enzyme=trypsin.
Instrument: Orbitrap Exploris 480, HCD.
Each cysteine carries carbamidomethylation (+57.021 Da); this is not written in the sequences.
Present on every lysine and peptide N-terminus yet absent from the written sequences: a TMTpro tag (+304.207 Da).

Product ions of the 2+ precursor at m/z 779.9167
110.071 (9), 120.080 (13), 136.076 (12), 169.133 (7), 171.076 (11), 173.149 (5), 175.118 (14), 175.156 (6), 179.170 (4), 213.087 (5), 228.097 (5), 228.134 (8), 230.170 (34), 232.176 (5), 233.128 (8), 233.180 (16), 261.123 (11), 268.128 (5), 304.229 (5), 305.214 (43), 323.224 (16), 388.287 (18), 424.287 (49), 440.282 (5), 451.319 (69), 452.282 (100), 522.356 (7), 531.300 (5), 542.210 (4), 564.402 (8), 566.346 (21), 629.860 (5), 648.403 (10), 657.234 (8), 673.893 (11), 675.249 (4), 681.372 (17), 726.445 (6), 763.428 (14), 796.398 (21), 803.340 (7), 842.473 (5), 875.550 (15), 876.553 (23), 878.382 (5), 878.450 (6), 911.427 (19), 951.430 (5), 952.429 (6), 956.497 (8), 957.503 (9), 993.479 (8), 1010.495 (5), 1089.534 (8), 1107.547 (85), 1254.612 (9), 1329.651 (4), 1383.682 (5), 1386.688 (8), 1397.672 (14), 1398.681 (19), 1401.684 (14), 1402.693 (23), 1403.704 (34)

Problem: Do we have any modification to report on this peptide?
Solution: Modifications to report: none.

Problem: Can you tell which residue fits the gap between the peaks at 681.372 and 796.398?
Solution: The gap amounts to 115.026; the matching residue is aspartate (D) at residue mass 115.027.

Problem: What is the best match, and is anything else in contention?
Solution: FPVDDDDK
Estimated confidence: firm, 99%
Other candidates: none

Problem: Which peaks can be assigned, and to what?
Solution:
* 120.080 = immonium F
* 305.214 = cleaved tag
* 424.287 = a1
* 451.319 = y1
* 452.282 = b1
* 542.210 = int(PVDDD)
* 566.346 = y2
* 648.403 = b3
* 657.234 = int(PVDDDD)
* 681.372 = y3
* 763.428 = b4
* 796.398 = y4
* 878.450 = b5
* 911.427 = y5
* 993.479 = b6
* 1010.495 = y6
* 1089.534 = y7-H2O
* 1107.547 = y7

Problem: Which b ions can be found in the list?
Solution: b1, b3, b4, b5 and b6.